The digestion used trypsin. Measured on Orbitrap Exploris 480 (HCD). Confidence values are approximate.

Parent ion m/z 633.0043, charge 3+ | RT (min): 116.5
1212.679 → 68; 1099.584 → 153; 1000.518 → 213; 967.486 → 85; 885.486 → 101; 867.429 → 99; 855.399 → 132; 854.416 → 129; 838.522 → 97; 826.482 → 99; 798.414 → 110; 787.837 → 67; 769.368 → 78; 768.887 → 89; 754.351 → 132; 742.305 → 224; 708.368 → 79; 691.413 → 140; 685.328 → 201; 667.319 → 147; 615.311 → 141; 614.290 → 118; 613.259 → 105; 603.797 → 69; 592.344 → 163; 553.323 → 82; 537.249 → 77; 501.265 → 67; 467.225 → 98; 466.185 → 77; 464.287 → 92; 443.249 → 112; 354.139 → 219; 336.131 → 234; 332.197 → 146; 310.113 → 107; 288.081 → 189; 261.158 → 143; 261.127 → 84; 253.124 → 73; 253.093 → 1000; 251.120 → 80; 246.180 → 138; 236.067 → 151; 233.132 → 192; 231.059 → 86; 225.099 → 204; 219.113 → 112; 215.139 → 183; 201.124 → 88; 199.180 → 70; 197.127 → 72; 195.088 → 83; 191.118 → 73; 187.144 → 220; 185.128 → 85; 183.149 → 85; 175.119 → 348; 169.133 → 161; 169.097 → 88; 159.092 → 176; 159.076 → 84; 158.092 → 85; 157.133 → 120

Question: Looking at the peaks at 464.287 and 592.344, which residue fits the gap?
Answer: Peak-to-peak difference 128.057; matches glutamine (Q), residue mass 128.059.

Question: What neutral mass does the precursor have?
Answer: The neutral mass is 1895.991 Da, from (m/z − 1.00728) × 3.

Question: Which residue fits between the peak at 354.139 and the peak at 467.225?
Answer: Peak-to-peak difference 113.086; matches leucine or isoleucine (L/I), residue mass 113.084.

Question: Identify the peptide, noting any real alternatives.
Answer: DHTLFALVDGHVQFAVK (prob. 99%)

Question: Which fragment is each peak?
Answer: 246.180 -> y(2) | 464.287 -> y(4) | 592.344 -> y(5) | 691.413 -> y(6) | 885.486 -> y(8) | 443.249 -> y(8)^2 | 1000.518 -> y(9) | 1099.584 -> y(10) | 1212.679 -> y(11) | 253.093 -> b(2) | 354.139 -> b(3) | 467.225 -> b(4) | 614.290 -> b(5) | 685.328 -> b(6) | 798.414 -> b(7) | 603.797 -> b(11)^2 | 336.131 -> b(3)-H2O | 667.319 -> b(6)-H2O | 867.429 -> b(16)-NH3^2 | 225.099 -> a(2) | 157.133 -> internal AL-CO | 185.128 -> internal AL | 187.144 -> internal TL-CO | 191.118 -> internal FA-CO | 195.088 -> internal GH | 197.127 -> internal TL-H2O | 215.139 -> internal TL | 219.113 -> internal FA | 261.158 -> internal LF | 310.113 -> internal DGH | 332.197 -> internal LFA

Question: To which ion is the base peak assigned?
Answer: The peak at m/z 253.093 is the ion b(2), which here means the first 2 residues (DH), charge 1+.

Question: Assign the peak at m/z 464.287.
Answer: At m/z 464.287 the ion is y(4), which denotes the last 4 residues (FAVK), charge 1+.

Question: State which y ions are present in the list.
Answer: y2, y4, y5, y6, y8, y9, y10 and y11.

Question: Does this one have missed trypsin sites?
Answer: No.